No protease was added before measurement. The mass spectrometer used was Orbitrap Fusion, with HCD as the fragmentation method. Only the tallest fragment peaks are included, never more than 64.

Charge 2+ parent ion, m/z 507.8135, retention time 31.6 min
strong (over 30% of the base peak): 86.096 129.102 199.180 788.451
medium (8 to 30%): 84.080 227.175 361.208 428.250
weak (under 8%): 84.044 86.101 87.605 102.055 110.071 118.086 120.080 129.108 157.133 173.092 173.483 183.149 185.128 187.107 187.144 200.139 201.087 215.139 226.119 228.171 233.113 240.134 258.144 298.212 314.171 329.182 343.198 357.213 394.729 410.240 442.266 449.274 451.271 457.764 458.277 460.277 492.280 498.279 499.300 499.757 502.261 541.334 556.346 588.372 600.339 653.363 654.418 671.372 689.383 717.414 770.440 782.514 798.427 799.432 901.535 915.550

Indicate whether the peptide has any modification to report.
No reportable modification.

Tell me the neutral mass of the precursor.
Taking the proton mass 1.00728 off the m/z and then multiplying by 2 gives 1013.612 Da.

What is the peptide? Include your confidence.
IIAEKVKDV
Confidence: 99%
Also possible: none in contention

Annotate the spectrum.
118.09 -> y1 | 233.11 -> y2 | 361.21 -> y3 | 460.28 -> y4 | 588.37 -> y5 | 717.41 -> y6 | 788.45 -> y7 | 394.73 -> y7²⁺ | 901.54 -> y8 | 451.27 -> y8²⁺ | 227.18 -> b2 | 298.21 -> b3 | 654.42 -> b6 | 782.51 -> b7 | 449.27 -> b8²⁺ | 343.20 -> y3-H2O | 442.27 -> y4-H2O | 770.44 -> y7-H2O | 199.18 -> a2 | 499.30 -> precursor-NH3²⁺ | 157.13 -> internal IA-CO | 173.09 -> internal AE-CO | 185.13 -> internal IA | 201.09 -> internal AE | 228.17 -> internal KV | 240.13 -> internal EK-H2O | 258.14 -> internal EK | 314.17 -> internal IAE | 329.18 -> internal AEK | 357.21 -> internal EKV | 428.25 -> internal AEKV | 84.04 -> Imm-E-H2O | 84.08 -> Imm-K-NH3 | 86.10 -> Imm-L/I | 102.06 -> Imm-E